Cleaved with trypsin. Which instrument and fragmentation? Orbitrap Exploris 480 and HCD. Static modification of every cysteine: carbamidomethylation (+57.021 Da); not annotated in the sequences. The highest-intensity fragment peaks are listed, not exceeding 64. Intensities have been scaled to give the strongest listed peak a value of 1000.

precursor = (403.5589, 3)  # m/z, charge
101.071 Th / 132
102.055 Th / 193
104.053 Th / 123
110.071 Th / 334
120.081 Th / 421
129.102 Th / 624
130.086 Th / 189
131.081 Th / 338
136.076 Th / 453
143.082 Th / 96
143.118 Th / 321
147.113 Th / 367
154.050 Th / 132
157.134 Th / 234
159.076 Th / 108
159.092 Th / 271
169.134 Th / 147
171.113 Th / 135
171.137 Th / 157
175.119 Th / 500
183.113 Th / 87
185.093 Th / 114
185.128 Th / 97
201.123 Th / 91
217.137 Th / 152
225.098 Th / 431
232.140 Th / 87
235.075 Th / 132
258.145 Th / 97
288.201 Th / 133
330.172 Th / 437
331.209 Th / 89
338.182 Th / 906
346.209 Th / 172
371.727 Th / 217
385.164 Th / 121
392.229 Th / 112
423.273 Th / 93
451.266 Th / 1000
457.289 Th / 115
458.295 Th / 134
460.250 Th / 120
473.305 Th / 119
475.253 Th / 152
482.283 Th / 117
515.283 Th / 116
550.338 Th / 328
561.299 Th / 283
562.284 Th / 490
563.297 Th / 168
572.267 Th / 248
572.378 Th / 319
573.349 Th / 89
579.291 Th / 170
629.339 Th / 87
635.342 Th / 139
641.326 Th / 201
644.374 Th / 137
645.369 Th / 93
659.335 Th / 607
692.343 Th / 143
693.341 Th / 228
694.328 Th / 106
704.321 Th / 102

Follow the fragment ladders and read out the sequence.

The precursor at m/z 403.5589, charge 3+, has a neutral mass of 1207.655 Da.

y ions in order from the C-terminus, measured from water plus a proton (19.018):
y1 147.113: +128.095 = K
y3 346.209: +199.096 = a gap consistent with A + Q
y4 475.253: +129.044 = E
y5 562.284: +87.031 = S
y6 659.335: +97.051 = P
The last y ion falls 549.33 short of MH+, which corresponds to a stretch that the mass alone does not identify

b-ion series, N-terminus onward, starting at 1.007 (a proton):
b2 225.098: +224.091 = a gap consistent with H + S
b3 338.182: +113.084 = L/I
b4 451.266: +113.084 = L/I
b5 550.338: +99.072 = V

Putting the steps together: <gap 224.091>LLVPSE<gap 199.096>K. This is not a full sequence. Each L may be isoleucine.

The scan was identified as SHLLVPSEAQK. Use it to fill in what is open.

Gap 224.091 -> SH (224.091)
Gap 199.096 -> AQ (199.096)
Calculated mass 1207.656 Da; observed 1207.655 Da.

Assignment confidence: 0.99
Identified fragments:
451.27	b(4)
338.18	b(3)
129.10	y(1)-18
659.34	y(6)
562.28	y(5)
330.17	y(6)^2+
225.10	b(2)
147.11	y(1)
110.07	imm. H
550.34	b(5)
641.33	y(6)-18
102.06	imm. E
130.09	y(1)-17
346.21	y(3)
475.25	y(4)
101.07	imm. Q
258.15	y(2)-17
423.27	a(4)